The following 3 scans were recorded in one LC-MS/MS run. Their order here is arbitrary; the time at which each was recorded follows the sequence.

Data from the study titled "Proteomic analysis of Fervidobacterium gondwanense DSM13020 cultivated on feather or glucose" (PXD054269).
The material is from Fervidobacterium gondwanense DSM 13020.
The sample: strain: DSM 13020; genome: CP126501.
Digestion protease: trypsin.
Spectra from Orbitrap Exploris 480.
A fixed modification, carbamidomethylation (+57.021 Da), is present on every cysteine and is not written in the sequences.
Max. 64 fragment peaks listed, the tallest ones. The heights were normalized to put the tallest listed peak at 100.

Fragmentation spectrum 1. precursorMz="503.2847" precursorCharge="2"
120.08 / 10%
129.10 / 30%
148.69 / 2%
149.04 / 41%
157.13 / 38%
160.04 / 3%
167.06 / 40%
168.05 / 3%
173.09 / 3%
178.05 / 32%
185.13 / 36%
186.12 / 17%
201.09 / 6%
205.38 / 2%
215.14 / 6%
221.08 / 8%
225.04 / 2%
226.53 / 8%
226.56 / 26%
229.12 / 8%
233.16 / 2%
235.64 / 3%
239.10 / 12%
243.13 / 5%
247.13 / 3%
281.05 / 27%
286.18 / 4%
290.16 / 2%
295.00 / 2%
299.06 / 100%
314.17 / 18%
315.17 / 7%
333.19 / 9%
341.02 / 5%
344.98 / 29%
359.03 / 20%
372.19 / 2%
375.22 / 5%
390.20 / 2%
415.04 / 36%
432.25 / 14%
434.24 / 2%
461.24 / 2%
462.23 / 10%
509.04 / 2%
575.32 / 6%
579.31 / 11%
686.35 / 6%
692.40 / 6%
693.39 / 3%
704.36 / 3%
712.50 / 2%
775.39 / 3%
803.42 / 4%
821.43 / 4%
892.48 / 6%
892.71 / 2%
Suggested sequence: LAELFGKEV
Probability: 99%
Annotated peaks: 247.13 (y(2)); 375.22 (y(3)); 432.25 (y(4)); 579.31 (y(5)); 290.16 (y(5) 2+); 692.40 (y(6)); 892.48 (y(8)); 185.13 (b(2)); 314.17 (b(3)); 229.12 (y(2)-H2O); 803.42 (y(7)-H2O); 157.13 (a(2)); 286.18 (a(3)); 333.19 (int(FGK)); 372.19 (int(ELF-H2O)); 390.20 (int(ELF)); 461.24 (int(AELF)); 462.23 (int(FGKE)); 120.08 (immonium F)
Elution time: 63.6 minutes

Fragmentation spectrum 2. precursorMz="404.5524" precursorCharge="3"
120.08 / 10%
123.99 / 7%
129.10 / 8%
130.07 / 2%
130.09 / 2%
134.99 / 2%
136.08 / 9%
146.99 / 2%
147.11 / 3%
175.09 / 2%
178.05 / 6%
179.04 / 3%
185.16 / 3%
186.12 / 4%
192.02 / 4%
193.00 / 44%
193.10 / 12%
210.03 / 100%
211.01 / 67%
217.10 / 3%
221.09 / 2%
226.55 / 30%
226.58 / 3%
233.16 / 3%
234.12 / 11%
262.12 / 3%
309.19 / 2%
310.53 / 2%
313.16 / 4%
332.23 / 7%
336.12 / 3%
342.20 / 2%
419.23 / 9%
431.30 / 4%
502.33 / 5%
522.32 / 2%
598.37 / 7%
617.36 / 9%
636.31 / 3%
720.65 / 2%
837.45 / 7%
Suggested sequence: NFIGYDAVGKK
Probability: 99%
Annotated peaks: 147.11 (y(1)); 332.23 (y(3)); 431.30 (y(4)); 502.33 (y(5)); 617.36 (y(6)); 309.19 (y(6) 2+); 837.45 (y(8)); 419.23 (y(8) 2+); 262.12 (b(2)); 129.10 (y(1)-H2O); 130.09 (y(1)-NH3); 234.12 (a(2)); 336.12 (int(GYD)); 120.08 (immonium F); 136.08 (immonium Y)
Elution time: 36.1 minutes

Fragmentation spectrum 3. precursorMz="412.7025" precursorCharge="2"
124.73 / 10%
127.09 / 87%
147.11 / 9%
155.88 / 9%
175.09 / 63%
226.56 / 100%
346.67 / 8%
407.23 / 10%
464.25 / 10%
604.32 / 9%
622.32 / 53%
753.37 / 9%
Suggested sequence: AMGTGPYK
Probability: 99%
Annotated peaks: 147.11 (y(1)); 407.23 (y(3)); 464.25 (y(4)); 622.32 (y(6)); 753.37 (y(7)); 604.32 (y(6)-H2O); 175.09 (a(2))
Elution time: 18.2 minutes